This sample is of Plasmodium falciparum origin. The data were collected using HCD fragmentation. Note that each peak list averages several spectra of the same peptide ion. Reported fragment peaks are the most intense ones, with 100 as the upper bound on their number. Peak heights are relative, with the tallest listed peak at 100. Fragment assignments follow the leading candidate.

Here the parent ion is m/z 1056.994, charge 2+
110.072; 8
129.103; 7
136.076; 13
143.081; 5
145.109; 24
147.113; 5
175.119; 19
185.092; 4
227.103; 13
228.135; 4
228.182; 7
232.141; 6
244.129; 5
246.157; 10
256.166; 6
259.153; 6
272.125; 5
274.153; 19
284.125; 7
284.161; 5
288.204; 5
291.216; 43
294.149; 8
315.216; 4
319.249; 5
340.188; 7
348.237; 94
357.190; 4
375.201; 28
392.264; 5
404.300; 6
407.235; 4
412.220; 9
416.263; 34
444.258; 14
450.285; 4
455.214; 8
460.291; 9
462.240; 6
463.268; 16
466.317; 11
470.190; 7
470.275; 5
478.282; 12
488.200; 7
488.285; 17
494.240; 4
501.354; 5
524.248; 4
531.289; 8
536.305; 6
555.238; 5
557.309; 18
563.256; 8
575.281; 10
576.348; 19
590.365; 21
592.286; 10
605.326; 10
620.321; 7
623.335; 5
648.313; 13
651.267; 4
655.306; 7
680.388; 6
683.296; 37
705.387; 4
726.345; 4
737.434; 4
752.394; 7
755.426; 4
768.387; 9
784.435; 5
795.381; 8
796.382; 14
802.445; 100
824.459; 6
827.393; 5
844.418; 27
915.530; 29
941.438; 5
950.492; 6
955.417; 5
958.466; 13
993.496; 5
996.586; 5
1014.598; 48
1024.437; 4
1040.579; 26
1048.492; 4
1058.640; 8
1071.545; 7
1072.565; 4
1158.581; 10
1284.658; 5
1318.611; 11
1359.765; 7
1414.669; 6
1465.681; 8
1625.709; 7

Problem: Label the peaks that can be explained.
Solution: 175.119 = y1, 288.204 = y2, 416.263 = y3, 531.289 = y4, 844.418 = y7, 958.466 = y8, 1071.545 = y9, 1158.581 = y10, 1318.611 = y11, 1465.681 = y12, 1625.709 = y13, 274.153 = b1, 375.201 = b2, 488.285 = b3, 648.313 = b4, 795.381 = b5, 955.417 = b6, 827.393 = y7-NH3, 941.438 = y8-NH3, 357.190 = b2-H2O, 470.275 = b3-H2O, 1024.437 = b7-H2O, 246.157 = a1, 460.291 = a3, 620.321 = a4, 1048.492 = parent-NH3 2+, 412.220 = int. SLNP, 145.109 = whole tag, 1072.565 = y9 M+1

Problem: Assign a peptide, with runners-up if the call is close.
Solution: (+144.10)-ETIC(+57.02)FC(+57.02)SLNPSEDQLR
Estimated probability: 0.99

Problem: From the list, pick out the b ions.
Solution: b1, b2, b3, b4, b5 and b6.